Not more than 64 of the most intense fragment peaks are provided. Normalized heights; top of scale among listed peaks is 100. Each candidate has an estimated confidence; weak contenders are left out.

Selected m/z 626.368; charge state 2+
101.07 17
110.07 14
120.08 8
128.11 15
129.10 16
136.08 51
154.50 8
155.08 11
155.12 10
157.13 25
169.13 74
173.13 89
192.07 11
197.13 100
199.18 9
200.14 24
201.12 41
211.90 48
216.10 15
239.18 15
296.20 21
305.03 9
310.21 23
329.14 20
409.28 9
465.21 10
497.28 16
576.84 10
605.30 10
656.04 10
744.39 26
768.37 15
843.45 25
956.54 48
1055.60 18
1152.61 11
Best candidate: VPVIVDAGIGSPK
Assignment confidence: 90%
Theoretical neutral mass: 1250.7234 Da
Matched intensity: 42%
Cleavages seen: 5 of 12
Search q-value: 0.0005
From protein: Thiazole synthase (thiG, O31618)
Protein positions: 179-191
Taxon: Bacillus subtilis
Order not shown by the fragments: D6-K13
Assignments: 129.10 y1-H2O | 169.13 a2 | 197.13 b2 | 296.20 b3 | 310.21 internal PVI | 409.28 b4 | 576.84 y12++ | 744.39 y8 | 843.45 y9 | 956.54 y10 | 1055.60 y11

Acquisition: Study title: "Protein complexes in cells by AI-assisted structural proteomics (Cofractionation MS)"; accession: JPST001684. Sample origin: Bacillus subtilis subsp. subtilis str. 168. The sample: strain: 168. Protease used: trypsin. Mass spectrometer: Q Exactive.